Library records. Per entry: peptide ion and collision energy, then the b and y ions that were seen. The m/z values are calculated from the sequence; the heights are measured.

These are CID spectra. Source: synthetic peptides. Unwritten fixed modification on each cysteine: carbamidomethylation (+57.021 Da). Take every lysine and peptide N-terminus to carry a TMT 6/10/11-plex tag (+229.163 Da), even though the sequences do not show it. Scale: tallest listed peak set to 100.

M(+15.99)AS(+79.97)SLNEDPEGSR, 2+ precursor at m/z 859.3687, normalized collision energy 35
mz 319.172 abund 7 [y3];
mz 377.206 abund 2 [b1];
mz 448.243 abund 1 [b2];
mz 545.268 abund 100 [y5];
mz 660.295 abund 7 [y6];
mz 671.270 abund 2 [y12^2+];
mz 789.337 abund 2 [y7];
mz 815.357 abund 3 [b5];
mz 903.380 abund 4 [y8];
mz 929.400 abund 2 [b6];
mz 1016.464 abund 1 [y9];
mz 1058.443 abund 7 [b7];
mz 1103.496 abund 9 [y10];
mz 1173.470 abund 47 [b8];
mz 1399.565 abund 2 [b10]

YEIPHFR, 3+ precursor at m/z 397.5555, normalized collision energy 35
mz 175.119 abund 3 [y1];
mz 230.127 abund 27 [y3^2+];
mz 278.653 abund 88 [y4^2+];
mz 322.187 abund 29 [y2];
mz 335.195 abund 28 [y5^2+];
mz 393.234 abund 1 [b1];
mz 435.240 abund 7 [b5^2+];
mz 459.246 abund 47 [y3];
mz 522.276 abund 100 [b2];
mz 556.299 abund 84 [y4];
mz 635.360 abund 65 [b3];
mz 732.413 abund 1 [b4]

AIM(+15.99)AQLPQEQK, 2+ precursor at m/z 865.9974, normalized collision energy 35
mz 301.207 abund 15 [b1];
mz 376.276 abund 16 [y1];
mz 414.291 abund 26 [b2];
mz 429.748 abund 1 [y5^2+];
mz 486.290 abund 3 [y6^2+];
mz 504.334 abund 29 [y2];
mz 561.327 abund 15 [b3];
mz 585.838 abund 2 [y8^2+];
mz 632.364 abund 12 [b4];
mz 633.377 abund 15 [y3];
mz 760.422 abund 53 [b5];
mz 761.435 abund 14 [y4];
mz 858.488 abund 100 [y5];
mz 873.507 abund 34 [b6];
mz 971.572 abund 39 [y6];
mz 1098.618 abund 6 [b8];
mz 1099.631 abund 16 [y7];
mz 1170.668 abund 25 [y8];
mz 1227.661 abund 17 [b9];
mz 1317.703 abund 14 [y9];
mz 1355.719 abund 9 [b10];
mz 1430.787 abund 7 [y10]